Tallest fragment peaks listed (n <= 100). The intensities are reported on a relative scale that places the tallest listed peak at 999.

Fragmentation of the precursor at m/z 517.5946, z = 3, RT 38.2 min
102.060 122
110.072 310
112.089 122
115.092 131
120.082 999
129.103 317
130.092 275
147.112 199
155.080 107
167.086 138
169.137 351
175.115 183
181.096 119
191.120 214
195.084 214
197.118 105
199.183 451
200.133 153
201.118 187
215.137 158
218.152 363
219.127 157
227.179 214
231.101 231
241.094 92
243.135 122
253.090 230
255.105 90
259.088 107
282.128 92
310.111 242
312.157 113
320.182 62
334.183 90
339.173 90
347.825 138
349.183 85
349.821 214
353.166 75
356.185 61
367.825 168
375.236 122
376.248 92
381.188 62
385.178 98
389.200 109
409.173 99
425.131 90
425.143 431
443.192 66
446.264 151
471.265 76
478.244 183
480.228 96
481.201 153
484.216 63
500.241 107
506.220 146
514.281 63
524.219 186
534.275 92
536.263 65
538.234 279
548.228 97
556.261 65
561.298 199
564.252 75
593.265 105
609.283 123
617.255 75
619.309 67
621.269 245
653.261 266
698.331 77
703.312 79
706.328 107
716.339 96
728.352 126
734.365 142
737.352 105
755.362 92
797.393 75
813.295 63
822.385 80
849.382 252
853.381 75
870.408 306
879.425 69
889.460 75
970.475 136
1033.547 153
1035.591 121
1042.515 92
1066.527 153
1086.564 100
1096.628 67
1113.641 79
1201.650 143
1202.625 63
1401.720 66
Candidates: {"LLEEPVDGHDIDAK": 0.99}
Modified residues: none | Monoisotopic mass: 1549.7624 Da | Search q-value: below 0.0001 | Organism: Corynebacterium glutamicum | Observed mass: 1549.762 Da | Residues whose order the peaks leave open: P5-V6, G8-H9, I11-D12
Explained peaks: 199.183 -> a2, 218.152 -> y2, 129.103 -> y1-H2O, 110.072 -> H immonium, 870.408 -> y8, 227.179 -> b2, 147.112 -> y1, 561.298 -> y5, 1066.527 -> y10, 446.264 -> y4, 737.352 -> y7-H2O, 755.362 -> y7, 853.381 -> y8-NH3

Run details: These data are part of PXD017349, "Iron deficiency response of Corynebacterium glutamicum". In terms of species, the sample is from Corynebacterium glutamicum ATCC 13032. Experimental condition: strain: ATCC 13032; genotype: wild type; material: cells; medium: glucose minimal medium; time: late exponential phase; treatment: regular iron; dose: 36 µM iron. The protein sample was treated with trypsin for digestion. The instrument was TripleTOF 6600.